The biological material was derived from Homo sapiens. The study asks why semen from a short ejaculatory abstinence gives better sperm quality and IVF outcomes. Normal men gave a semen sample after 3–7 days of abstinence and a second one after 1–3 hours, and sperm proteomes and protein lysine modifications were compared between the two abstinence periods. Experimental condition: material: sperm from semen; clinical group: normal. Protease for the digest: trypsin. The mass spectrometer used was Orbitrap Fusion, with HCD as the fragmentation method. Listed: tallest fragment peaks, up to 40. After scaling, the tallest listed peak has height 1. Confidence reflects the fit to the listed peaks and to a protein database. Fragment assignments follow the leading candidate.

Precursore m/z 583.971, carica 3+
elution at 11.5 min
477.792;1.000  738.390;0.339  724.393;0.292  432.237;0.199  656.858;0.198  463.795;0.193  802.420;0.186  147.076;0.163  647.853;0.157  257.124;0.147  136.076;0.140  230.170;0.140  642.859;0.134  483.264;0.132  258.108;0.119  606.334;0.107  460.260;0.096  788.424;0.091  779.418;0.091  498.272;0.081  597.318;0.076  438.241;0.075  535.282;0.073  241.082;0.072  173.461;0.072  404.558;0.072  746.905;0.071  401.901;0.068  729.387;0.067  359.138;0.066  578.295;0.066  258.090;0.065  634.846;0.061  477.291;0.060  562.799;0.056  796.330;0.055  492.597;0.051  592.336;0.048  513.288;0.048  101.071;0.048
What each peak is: y1 +Q = 147.076, y6 = 796.330, b2 +[TMT6plex]-TE = 460.260, b3 +H = 597.318, b4^2 +K[TMT6plex] = 477.792, b6^2 +PC[Carbamidomethyl] = 606.334, b7^2 +T = 656.858, b8^2 +Y = 738.390, b9^2 +Q = 802.420, y2-18 = 257.124, y2-17 = 258.108, b7-18^2 = 647.853, b8-18^2 = 729.387, prec-17^3 = 578.295, internal-PC[Carbamidomethyl] = 258.090, internal-PC[Carbamidomethyl]T = 359.138, Q immonium = 101.071, Y immonium = 136.076, intact tag = 230.170
Peptide: [TMT6plex]-TEHK[TMT6plex]PC[Carbamidomethyl]TYQQ, confident
Modified residues: a TMT 6/10/11-plex tag on the N-terminus, a TMT 6/10/11-plex tag on K4 and carbamidomethylation on C6; Formula: C70[13C]8H122N18[15N]2O23S; Calculated monoisotopic mass: 1748.8921 Da; Intensity explained: 61%; Cleavages seen: 7 of 9; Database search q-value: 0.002; Source protein: Protein MENT (MENT, Q9BUN1); Protein positions: 243-252; Residues whose order the peaks leave open: T1-E2, P5-C6